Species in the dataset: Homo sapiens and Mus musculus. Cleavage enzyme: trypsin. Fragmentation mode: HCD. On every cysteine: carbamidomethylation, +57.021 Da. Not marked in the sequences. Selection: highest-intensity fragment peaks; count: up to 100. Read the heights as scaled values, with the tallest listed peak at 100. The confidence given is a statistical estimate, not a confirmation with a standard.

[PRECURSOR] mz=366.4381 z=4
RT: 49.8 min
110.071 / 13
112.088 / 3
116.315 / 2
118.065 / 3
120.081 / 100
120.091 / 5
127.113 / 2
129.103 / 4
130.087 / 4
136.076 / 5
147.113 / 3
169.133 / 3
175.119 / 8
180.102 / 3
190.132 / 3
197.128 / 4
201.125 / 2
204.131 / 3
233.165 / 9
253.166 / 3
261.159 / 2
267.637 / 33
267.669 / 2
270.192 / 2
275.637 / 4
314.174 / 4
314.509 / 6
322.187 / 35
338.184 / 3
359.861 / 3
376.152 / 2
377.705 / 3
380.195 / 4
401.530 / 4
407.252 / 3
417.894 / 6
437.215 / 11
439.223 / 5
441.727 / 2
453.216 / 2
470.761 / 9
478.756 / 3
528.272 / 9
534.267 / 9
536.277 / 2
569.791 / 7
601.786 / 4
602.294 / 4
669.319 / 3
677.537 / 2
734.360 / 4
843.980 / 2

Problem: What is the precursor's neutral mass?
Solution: The neutral mass is 1461.723 Da, from (m/z − 1.00728) × 4.

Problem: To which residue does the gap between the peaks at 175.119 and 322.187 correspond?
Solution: The difference is 147.068, which corresponds to phenylalanine (F), residue mass 147.068.

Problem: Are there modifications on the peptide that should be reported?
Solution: Modified: yes (oxidation on M3).

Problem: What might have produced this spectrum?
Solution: FLM[Oxidation]DLRHPDFR
ID confidence: confident
Other contenders: none in contention

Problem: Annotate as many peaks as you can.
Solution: {"immonium H": 110.071, "immonium R-NH3": 112.088, "immonium F": 120.081, "y1": 175.119, "a2": 233.165, "b2": 261.159, "y4++": 267.637, "LR internal": 270.192, "y7+++": 314.174, "y2": 322.187, "LM[Oxidation]D internal": 376.152, "a3": 380.195, "y9+++": 401.530, "LRH internal": 407.252, "y3": 437.215, "y10+++": 439.223, "y7++": 470.761, "y8++": 528.272, "y4": 534.267, "y9-CH4SO++": 569.791, "y9++": 601.786}

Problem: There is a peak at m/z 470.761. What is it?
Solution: m/z 470.761 is identified as y7++, representing the last 7 residues (LRHPDFR), charge 2+.

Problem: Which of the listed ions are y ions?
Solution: y1, y2, y3, y4, y7, y8, y9 and y10.